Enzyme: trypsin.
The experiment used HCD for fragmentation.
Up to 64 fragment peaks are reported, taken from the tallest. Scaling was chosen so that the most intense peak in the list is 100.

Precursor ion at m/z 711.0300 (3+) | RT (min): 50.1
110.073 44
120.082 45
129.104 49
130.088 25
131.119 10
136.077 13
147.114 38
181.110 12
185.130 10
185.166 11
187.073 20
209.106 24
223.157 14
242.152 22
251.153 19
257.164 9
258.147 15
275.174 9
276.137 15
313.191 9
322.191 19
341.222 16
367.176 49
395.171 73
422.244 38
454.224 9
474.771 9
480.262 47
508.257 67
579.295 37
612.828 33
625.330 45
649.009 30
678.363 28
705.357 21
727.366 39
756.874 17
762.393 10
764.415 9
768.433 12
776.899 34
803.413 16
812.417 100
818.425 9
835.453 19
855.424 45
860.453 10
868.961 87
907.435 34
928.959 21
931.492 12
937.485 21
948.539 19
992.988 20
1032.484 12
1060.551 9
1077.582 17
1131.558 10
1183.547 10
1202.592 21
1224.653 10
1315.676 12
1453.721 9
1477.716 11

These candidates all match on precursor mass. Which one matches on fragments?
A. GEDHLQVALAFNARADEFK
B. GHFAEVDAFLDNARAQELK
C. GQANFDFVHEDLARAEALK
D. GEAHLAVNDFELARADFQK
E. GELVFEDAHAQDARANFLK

D
The number of matched b and y ions is 3 for A, 2 for B, 2 for C, 28 for D and 3 for E.

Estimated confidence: secure
Matched peaks:
ion	m/z
y1	147.114
y2	275.174
y3	422.244
y6	764.415
y7	835.453
y8	948.539
y8++	474.771
y9	1077.582
y10	1224.653
y10++	612.828
y12	1453.721
y12++	727.366
y13++	776.899
y14++	812.417
y15++	868.961
y16++	937.485
y16+++	625.330
y17+++	649.009
b2	187.073
b4	395.171
b5	508.257
b6	579.295
b7	678.363
b9	907.435
b9++	454.224
b11	1183.547
b14++	762.393
b16++	855.424
b17++	928.959
b18++	992.988
y1-H2O	129.104
y1-NH3	130.088
y2-H2O	257.164
y2-NH3	258.147
y7-NH3	818.425
y9-NH3	1060.551
y14-H2O++	803.413
y15-NH3++	860.453
a4	367.176
a5	480.262
precursor-NH3+++	705.357
int(AH-CO)	181.110
int(LA)	185.130
int(AH)	209.106
int(HL-CO)	223.157
int(HL)	251.153
int(FQ)	276.137
int(AHL)	322.191
Imm-H	110.073
Imm-F	120.082